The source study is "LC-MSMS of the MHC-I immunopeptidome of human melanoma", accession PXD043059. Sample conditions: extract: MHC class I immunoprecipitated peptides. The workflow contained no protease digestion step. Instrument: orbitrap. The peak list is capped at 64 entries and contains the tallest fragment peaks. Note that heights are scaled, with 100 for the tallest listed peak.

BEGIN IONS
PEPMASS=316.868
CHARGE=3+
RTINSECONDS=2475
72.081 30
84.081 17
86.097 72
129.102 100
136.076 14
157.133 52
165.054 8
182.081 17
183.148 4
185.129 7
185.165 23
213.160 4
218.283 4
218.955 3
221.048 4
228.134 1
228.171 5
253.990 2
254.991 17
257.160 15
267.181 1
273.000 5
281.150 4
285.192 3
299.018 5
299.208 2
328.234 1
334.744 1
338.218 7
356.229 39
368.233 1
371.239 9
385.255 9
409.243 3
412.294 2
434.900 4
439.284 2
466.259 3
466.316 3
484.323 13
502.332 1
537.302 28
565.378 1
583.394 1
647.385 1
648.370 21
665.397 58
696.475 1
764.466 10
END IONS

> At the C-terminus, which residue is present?
Tyrosine, Y.

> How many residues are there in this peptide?
9 amino acid residues.

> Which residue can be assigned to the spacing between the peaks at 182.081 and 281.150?
Spacing 99.069 -> valine (V), residue mass 99.068.

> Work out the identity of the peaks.
y1 +Y = 182.08 | y2 +V = 281.15 | y3 +K = 409.24 | y4 +G = 466.26 | y5 +A = 537.30 | y6 +K = 665.40 | y7 +V = 764.47 | y8++ +L = 439.28 | b2 +AL = 185.13 | b4 +VK = 412.29 | y6-NH3 = 648.37 | a2 = 157.13 | internal-LV-CO = 185.17 | internal-LV = 213.16 | internal-VK = 228.17 | internal-KAG = 257.16 | internal-GKV = 285.19 | internal-VKA = 299.21 | internal-VKAG = 356.23 | internal-KAGK = 385.26 | V immonium = 72.08 | K-NH3 immonium = 84.08 | L/I immonium = 86.10 | Y immonium = 136.08

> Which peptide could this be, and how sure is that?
{"ALVKAGKVY": "99%"}

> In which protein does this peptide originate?
Flap endonuclease 1 (FEN1, P39748), residues 165 to 173.

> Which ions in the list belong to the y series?
y1, y2, y3, y4, y5, y6, y7 and y8.

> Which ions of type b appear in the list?
b2 and b4.

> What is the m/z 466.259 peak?
The m/z 466.259 peak is y4, meaning the last 4 residues (GKVY), charge 1+.